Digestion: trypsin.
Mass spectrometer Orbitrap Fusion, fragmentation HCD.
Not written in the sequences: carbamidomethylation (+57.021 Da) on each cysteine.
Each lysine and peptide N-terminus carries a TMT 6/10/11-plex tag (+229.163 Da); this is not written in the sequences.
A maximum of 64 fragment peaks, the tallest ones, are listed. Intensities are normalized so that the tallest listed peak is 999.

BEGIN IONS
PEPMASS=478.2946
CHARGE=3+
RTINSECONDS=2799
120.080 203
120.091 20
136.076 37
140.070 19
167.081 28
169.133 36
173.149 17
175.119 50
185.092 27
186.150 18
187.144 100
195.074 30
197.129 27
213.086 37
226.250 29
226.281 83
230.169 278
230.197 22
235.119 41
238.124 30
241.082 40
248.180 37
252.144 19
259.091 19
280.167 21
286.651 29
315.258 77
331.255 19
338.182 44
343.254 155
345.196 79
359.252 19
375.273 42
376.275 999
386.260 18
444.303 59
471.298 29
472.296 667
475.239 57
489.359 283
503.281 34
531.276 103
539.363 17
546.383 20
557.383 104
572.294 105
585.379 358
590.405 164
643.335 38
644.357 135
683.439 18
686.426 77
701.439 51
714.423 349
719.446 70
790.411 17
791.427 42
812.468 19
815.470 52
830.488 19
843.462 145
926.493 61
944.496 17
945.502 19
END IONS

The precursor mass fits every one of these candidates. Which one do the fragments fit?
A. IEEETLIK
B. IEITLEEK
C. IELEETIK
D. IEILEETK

Candidate C, IELEETIK. b and y ions matched: 5 for A, 5 for B, 9 for C and 4 for D.

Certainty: almost certain, 99%
Marked peaks: 376.28 is y1, 472.30 is b2, 585.38 is b3, 714.42 is b4, 489.36 is y2, 230.17 is whole tag, 590.41 is y3, 343.25 is b1, 843.46 is b5, 557.38 is a3, 686.43 is a4, 315.26 is a1, 719.45 is y4, 926.49 is b6-H2O, 444.30 is a2, 815.47 is a5, 701.44 is y4-H2O, 241.08 is int EE-H2O, 359.25 is y1-NH3, 259.09 is int EE, 830.49 is y5-H2O